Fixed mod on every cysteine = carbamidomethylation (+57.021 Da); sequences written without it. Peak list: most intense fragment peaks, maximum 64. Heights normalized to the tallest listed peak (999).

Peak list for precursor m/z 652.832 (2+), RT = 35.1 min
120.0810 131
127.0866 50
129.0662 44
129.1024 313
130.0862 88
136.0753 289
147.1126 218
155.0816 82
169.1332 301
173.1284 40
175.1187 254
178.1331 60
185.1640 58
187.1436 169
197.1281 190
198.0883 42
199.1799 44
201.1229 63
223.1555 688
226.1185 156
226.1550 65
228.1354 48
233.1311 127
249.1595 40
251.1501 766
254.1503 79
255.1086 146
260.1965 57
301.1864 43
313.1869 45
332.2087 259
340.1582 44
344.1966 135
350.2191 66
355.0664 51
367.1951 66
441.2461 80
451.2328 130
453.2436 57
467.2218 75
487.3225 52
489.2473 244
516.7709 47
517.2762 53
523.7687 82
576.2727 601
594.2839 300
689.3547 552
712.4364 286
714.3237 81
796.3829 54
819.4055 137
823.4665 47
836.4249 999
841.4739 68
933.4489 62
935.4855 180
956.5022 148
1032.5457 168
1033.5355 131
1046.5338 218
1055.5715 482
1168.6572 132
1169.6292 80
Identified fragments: 175.12 y1 +R | 489.25 y4 +GQE | 576.27 y5 +S | 689.35 y6 +L | 836.42 y7 +F | 935.49 y8 +V | 1032.55 y9 +P | 516.77 y9^2+ | 129.07 b2 +AG | 819.41 y7-NH3 | 198.09 b3-H2O | 255.11 b4-H2O | 451.23 b6-H2O | 254.15 int(GPV) | 344.20 int(PVF) | 120.08 imm(F) | 517.28 y9^2+ isotope
Plausible peptides: {"AGSGPVFLSGQER": "99%"}
Theoretical neutral mass: 1303.6521 Da | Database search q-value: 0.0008 | From protein: Nucleoplasmin-2 (NPM2, Q86SE8)
Another precursor seems to contribute: HLVDEPQNLIK [z=2] - 147.11 y1 | 251.15 b2 | 260.20 y2 | 350.22 b3 | 487.32 y4 | 594.28 b5 | 712.44 y6 | 841.47 y7 | 956.50 y8 | 1055.57 y9 | 1168.66 y10

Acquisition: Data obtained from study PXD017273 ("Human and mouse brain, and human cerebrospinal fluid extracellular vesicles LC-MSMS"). Organisms in this study: Homo sapiens and Mus musculus. Conditions of this sample: material: cerebrospinal fluid extracellular vesicles; extract: phosphatidylserine affinity capture (MagCapture), in-gel digestion. Proteins were subjected to digestion with trypsin. The instrument in this experiment was Q Exactive HF; ions were fragmented by HCD.